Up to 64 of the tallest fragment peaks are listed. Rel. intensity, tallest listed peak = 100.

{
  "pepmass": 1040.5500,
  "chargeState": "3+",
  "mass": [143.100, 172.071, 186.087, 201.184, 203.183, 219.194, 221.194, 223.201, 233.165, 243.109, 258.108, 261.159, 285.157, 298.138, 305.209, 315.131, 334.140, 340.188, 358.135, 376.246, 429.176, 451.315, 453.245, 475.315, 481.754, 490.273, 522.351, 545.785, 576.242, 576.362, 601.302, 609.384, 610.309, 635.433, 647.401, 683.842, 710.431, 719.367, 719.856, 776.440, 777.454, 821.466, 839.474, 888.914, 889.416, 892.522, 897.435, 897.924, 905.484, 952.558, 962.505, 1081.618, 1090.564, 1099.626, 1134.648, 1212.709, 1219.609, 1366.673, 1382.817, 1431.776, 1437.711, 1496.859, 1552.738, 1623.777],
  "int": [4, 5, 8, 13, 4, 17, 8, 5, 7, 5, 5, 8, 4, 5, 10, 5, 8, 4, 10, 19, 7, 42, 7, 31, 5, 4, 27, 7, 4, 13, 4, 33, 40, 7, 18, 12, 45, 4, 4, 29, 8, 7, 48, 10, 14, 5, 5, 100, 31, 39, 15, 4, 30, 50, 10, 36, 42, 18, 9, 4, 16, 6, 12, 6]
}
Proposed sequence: [+304.2054]-AVTAEEGQEFADANGLLFLETSAK[+304.2054]
Chance of being right: 99%
Mass error: -0.1 ppm | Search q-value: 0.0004 | Source protein: Uncharacterized protein (Rab2, B7G5M5) | Species: Phaeodactylum tricornutum | Order taken from the database: G15-L16
Peak identities:
y7	1099.626
y5	839.474
y4	710.431
y1	451.315
b9	1219.609
y6	952.558
y8	1212.709
y3	609.384
b6	905.484
b2	475.315
b8	1090.564
b5	776.440
y2	522.351
b1	376.246
b4	647.401
b10	1366.673
b11	1437.711
b7	962.505
b3	576.362
b12	1552.738
internal DANG	358.135
cleaved tag	305.209
y10	1382.817
internal GQ	186.087
internal FAD	334.140
internal LF	261.159
y5-H2O	821.466
internal LF-CO	233.165
b13	1623.777
y11	1496.859
internal EGQ	315.131
internal ANG	243.109
internal QE	258.108
internal NG	172.071
y7-H2O	1081.618
internal NGL	285.157

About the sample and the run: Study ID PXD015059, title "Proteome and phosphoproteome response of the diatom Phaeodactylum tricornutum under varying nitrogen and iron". In terms of species, the sample is from Phaeodactylum tricornutum. Sample conditions: material: cells. The digest was prepared with trypsin. The data come from LTQ Orbitrap Velos.